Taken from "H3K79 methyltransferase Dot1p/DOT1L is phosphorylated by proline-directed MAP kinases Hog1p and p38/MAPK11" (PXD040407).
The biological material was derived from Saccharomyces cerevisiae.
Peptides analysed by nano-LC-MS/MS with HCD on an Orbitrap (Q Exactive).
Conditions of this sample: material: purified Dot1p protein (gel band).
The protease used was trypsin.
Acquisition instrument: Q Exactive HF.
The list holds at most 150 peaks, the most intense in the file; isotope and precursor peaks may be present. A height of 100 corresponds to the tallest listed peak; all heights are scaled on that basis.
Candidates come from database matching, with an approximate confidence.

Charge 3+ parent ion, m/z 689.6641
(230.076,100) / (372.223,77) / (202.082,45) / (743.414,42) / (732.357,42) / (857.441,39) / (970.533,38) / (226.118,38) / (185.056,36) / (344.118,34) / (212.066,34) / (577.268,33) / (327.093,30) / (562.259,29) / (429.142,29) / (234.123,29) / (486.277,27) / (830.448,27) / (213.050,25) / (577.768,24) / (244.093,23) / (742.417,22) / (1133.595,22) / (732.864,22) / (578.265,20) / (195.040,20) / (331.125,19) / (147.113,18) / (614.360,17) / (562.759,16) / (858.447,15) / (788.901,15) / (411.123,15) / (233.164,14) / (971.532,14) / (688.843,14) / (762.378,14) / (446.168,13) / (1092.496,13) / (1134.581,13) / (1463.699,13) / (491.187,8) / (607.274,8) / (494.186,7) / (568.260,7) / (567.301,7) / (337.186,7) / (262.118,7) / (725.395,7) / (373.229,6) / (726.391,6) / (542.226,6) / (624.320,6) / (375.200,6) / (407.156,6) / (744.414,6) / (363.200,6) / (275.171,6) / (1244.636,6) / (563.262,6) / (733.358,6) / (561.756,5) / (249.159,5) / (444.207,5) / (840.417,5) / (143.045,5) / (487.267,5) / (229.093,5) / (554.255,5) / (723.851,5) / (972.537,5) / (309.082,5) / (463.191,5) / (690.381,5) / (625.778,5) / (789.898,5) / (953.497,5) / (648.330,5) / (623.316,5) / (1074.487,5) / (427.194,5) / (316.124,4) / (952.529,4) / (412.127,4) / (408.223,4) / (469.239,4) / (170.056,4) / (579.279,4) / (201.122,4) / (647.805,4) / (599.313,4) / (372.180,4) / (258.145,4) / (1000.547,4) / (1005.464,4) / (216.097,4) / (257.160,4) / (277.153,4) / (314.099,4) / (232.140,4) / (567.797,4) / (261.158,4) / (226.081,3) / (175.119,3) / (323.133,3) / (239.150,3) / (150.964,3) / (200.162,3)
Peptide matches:
1. DNNFLSNEYLDQKNPQK: almost certain, 99%
Modified residues: none | Molecular formula: C89H135N25O32 | Theoretical neutral mass: 2065.9705 Da | Error: -0.0 ppm | Cleavages seen: 12 of 16 | Taxon: Saccharomyces cerevisiae
Assigned peaks: y1 147.11 | LS internal 201.12 | a2 202.08 | b2-H2O 212.07 | b2-NH3 213.05 | NE-CO internal 216.10 | NE-H2O internal 226.08 | PQ internal 226.12 | NN internal 229.09 | b2 230.08 | FL-CO internal 233.16 | NF-CO internal 234.12 | NE internal 244.09 | YL-CO internal 249.16 | y2-H2O 257.16 | y2-NH3 258.15 | FL internal 261.16 | NF internal 262.12 | y2 275.17 | YL internal 277.15 | a3 316.12 | b3-NH3 327.09 | SNE internal 331.13 | b3 344.12 | y6-NH3^2+ 363.20 | y3 372.22 | y3 isotope 373.23 | NFL internal 375.20 | NEY internal 407.16 | LSNE internal 444.21 | a4 463.19 | y4-NH3 469.24 | b4 491.19 | SNEY internal 494.19 | y9^2+ 567.30 | y5 614.36 | y10-NH3^2+ 623.32 | y12-NH3^2+ 723.85 | y6-NH3 725.40 | y12^2+ 732.36 | y12^2+ isotope 732.86 | y6 742.42 | y13^2+ 788.90 | y7-NH3 840.42 | y7 857.44 | y7 isotope 858.45 | y8-H2O 952.53 | y8-NH3 953.50 | y8 970.53 | y8 isotope 971.53 | y8 2nd isotope 972.54 | y9 1133.60 | y10-H2O 1244.64 | y12 1463.70